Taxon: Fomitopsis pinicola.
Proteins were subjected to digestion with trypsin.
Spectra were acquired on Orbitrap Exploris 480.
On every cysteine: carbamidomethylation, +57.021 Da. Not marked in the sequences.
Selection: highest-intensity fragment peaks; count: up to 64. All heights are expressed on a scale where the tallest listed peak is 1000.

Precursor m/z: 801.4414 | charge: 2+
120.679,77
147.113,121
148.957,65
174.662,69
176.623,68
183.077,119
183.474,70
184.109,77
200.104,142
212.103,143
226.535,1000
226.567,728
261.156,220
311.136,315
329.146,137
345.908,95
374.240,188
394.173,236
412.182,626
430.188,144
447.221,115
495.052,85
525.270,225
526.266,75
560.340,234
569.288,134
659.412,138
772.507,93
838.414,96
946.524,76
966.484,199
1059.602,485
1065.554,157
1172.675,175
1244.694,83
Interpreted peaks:
147.113  y1
183.077  b2-H2O
261.156  y2
311.136  b3-H2O
329.146  b3
374.240  y3
412.182  b4-H2O
430.188  b4
525.270  b5-H2O
560.340  y5
659.412  y6
772.507  y7
1059.602  y10
1172.675  y11
Leading candidate: (ac)-GTQTIGTEIVSVINK (very high)
Mods: acetylation on the N-terminus
Molecular formula: C69H120N18O25
Cleavages seen: 9 of 14
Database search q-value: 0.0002
Protein: Vacuolar protein sorting-associated protein 1 (FOMPIDRAFT_1051435, S8E045)
Location: 2-16
Neutral mass: 1600.868 Da
Stretches of unproven order: G1-Q3, G6-E8, S11-V12